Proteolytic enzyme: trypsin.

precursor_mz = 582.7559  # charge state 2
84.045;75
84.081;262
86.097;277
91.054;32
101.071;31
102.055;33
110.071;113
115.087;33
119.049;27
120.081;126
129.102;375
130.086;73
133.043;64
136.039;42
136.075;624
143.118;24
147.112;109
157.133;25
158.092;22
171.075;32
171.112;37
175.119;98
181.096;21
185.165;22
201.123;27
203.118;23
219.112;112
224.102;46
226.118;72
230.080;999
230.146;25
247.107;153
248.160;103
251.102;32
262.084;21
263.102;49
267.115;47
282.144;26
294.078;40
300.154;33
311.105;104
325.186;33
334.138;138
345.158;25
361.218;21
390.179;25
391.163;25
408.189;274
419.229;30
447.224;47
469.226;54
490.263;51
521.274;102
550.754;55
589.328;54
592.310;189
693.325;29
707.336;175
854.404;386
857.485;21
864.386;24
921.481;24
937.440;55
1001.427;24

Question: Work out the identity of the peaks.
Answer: 84.081 = immonium K-NH3 | 86.097 = immonium L/I | 120.081 = immonium F | 129.102 = y1-H2O | 130.086 = y1-NH3 | 133.043 = immonium C(cam) | 136.075 = immonium Y | 147.112 = y1 | 247.107 = b2-CH4SO | 248.160 = y2 | 262.084 = internal-C[Carbamidomethyl]T | 263.102 = internal-FD | 300.154 = internal-DAL | 311.105 = b2 | 334.138 = internal-FDA | 345.158 = internal-ALC[Carbamidomethyl] | 390.179 = y3-H2O | 391.163 = y3-NH3 | 408.189 = y3 | 447.224 = internal-FDAL | 521.274 = y4 | 550.754 = prec-CH4SO++ | 592.310 = y5 | 693.325 = b6-CH4SO | 707.336 = y6 | 854.404 = y7 | 937.440 = y8-CH4SO

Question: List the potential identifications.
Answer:
* YM[Oxidation]FDALC[Carbamidomethyl]TK (confidence 99%)

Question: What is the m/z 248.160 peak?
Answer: What appears at m/z 248.160 is y2, namely the last 2 residues (TK), charge 1+.